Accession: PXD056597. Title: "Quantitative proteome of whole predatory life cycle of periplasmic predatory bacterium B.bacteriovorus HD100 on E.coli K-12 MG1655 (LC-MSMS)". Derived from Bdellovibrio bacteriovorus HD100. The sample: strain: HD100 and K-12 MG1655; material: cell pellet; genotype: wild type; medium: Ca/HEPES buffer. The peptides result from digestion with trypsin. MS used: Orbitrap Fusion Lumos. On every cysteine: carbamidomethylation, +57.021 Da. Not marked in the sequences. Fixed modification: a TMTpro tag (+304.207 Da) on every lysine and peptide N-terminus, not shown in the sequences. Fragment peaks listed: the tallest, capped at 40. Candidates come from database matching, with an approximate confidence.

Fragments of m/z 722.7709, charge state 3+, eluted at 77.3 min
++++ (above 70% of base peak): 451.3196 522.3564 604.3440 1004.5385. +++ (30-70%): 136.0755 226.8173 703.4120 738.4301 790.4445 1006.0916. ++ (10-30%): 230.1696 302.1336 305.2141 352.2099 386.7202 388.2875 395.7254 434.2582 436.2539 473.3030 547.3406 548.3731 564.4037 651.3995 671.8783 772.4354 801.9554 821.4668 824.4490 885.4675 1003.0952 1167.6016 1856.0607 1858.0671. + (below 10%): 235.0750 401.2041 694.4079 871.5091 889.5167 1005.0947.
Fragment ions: 451.3196 [y1 +K] | 564.4037 [y2 +I] | 434.2582 [b1 +E] | 671.8783 [b6++] | 801.9554 [b8++ +FI] | 305.2141 [tag ion]
Sequences that fit:
1. EAFEKEFIIK (prob. 90%)
Precursor mass error: -0.4 ppm
Explained intensity: 14%
Backbone bonds with an ion: 4 of 9
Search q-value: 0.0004
Taxon: Bdellovibrio bacteriovorus